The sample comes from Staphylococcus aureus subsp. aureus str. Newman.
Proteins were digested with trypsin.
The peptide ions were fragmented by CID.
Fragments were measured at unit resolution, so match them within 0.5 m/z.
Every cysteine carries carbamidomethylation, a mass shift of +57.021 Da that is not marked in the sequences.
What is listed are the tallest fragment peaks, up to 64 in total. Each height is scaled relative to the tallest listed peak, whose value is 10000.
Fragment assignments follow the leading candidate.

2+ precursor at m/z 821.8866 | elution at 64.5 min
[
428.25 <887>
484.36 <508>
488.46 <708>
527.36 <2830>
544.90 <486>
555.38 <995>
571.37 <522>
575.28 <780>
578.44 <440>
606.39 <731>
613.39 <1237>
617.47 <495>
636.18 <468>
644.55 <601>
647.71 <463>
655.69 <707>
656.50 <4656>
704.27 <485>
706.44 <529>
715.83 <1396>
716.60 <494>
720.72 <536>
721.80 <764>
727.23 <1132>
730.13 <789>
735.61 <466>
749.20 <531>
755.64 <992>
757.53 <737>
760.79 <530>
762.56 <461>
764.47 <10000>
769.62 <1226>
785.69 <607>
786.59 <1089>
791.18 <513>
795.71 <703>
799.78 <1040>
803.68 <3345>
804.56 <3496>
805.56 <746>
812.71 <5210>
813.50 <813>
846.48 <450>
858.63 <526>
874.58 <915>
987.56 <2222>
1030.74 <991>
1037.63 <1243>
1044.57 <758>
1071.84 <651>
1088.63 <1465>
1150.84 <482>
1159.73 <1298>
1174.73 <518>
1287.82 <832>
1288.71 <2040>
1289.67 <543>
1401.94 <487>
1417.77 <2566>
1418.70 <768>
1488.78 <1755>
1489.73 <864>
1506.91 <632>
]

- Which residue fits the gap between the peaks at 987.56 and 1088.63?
  The match is threonine (T): gap 101.07, residue mass 101.05.

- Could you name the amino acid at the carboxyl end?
  It is lysine (K).

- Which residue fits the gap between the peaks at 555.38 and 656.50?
  The gap comes to 101.12. The residue that fits is threonine (T), residue mass 101.05.

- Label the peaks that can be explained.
  484.36 -> y4, 555.38 -> y5 +A, 656.50 -> y6 +T, 769.62 -> y7 +L, 1030.74 -> y9 +NF, 764.47 -> y13 2+, 613.39 -> b5, 874.58 -> b7 +NF, 987.56 -> b8 +L, 1088.63 -> b9 +T, 1159.73 -> b10 +A, 1288.71 -> b11 +E, 1417.77 -> b12 +E, 1488.78 -> b13 +A, 755.64 -> y13-H2O 2+, 846.48 -> a7, 812.71 -> precursor-H2O 2+, 1289.67 -> b11 13C, 1418.70 -> b12 13C, 1489.73 -> b13 13C

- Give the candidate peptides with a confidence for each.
  DTDR(+10)DNFLTAEEAK(+8)
Certainty: 0.99

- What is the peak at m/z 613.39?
  What appears at m/z 613.39 is b5, namely the first 5 residues (DTDRD), charge 1+.

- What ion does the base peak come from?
  The ion at m/z 764.47 is y13 2+, corresponding to the last 13 residues (TDRDNFLTAEEAK), charge 2+.

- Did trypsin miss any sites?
  Missed sites: 0.